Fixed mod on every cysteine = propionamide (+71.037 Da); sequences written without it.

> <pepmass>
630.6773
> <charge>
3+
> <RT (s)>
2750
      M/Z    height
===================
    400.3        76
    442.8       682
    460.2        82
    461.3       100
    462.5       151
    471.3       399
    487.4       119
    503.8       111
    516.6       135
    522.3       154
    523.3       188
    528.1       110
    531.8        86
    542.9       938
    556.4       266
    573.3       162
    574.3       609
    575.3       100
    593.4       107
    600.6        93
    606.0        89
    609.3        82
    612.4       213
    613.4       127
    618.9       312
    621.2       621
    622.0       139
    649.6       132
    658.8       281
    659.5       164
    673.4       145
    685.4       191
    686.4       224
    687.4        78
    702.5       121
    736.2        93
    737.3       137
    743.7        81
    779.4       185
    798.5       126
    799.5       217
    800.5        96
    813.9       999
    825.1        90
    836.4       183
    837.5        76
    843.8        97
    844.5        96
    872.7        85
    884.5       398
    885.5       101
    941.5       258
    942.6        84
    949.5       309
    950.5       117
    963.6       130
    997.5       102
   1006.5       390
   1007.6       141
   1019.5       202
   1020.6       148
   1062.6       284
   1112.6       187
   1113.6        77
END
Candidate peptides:
* KLYGMSVGLGPNVSSPVGK (99%)
Calculated monoisotopic mass: 1889.0081 Da; Matched intensity: 45%; Bond coverage: 13 of 18; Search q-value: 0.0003
Fragment ions: y4 at 400.3, y9 2+ at 442.8, y10 2+ at 471.3, y5 at 487.4, b10 2+ at 503.8, y11 2+ at 528.1, y12 2+ at 556.4, y6 at 574.3, b5 at 593.4, y13 2+ at 606.0, b12 2+ at 609.3, y14 2+ at 649.6, b13 2+ at 658.8, y7 at 673.4, b14 2+ at 702.5, y16 2+ at 743.7, b7 at 779.4, y17 2+ at 825.1, b8 at 836.4, b8 isotope at 837.5, b17 2+ at 843.8, b18 2+ or y18-H2O 2+ at 872.7, y9 at 884.5, y9 isotope at 885.5, y10 at 941.5, y10 isotope at 942.6, b9 at 949.5, b9 isotope at 950.5, b10 at 1006.5, b10 isotope at 1007.6

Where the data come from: Enzyme used for proteolysis: trypsin. Data were collected with CID fragmentation on LTQ Orbitrap Velos. Expect fragment mass errors of up to 0.5 m/z.